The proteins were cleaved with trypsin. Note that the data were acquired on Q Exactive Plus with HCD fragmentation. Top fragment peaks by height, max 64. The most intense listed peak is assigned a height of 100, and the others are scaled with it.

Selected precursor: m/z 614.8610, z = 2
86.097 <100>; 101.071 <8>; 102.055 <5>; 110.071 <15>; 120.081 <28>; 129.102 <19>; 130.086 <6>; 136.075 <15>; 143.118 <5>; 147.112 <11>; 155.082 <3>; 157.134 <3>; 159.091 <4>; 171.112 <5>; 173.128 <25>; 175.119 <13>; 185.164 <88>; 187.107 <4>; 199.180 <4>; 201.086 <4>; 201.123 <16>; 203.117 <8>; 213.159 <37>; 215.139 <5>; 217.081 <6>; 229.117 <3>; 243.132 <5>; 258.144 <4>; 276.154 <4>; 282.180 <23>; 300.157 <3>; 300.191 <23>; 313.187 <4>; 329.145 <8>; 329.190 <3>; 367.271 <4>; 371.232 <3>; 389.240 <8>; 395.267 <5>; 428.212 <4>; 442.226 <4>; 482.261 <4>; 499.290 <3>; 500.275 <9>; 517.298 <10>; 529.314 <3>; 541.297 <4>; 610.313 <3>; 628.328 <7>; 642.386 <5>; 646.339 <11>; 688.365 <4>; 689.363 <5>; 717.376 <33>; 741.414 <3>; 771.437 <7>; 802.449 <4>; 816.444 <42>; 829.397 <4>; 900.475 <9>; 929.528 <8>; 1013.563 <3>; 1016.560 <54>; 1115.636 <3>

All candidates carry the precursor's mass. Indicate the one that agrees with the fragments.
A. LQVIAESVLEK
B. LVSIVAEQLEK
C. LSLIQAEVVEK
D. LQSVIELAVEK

The answer is B, LVSIVAEQLEK.

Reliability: firm
Peaks accounted for: 147.112 y1 +K; 276.154 y2 +E; 389.240 y3 +L; 517.298 y4 +Q; 646.339 y5 +E; 717.376 y6 +A; 816.444 y7 +V; 929.528 y8 +I; 1016.560 y9 +S; 1115.636 y10 +V; 213.159 b2 +LV; 300.191 b3 +S; 129.102 y1-H2O; 130.086 y1-NH3; 258.144 y2-H2O; 371.232 y3-H2O; 499.290 y4-H2O; 500.275 y4-NH3; 628.328 y5-H2O; 282.180 b3-H2O; 395.267 b4-H2O; 185.164 a2; 143.118 internal-VA-CO; 171.112 internal-VA; 173.128 internal-SI-CO; 187.107 internal-VS; 201.086 internal-AE; 201.123 internal-SI; 215.139 internal-LE-CO; 243.132 internal-LE; 300.157 internal-VAE; 329.145 internal-AEQ; 428.212 internal-VAEQ; 442.226 internal-AEQL; 86.097 immonium L/I; 101.071 immonium Q; 102.055 immonium E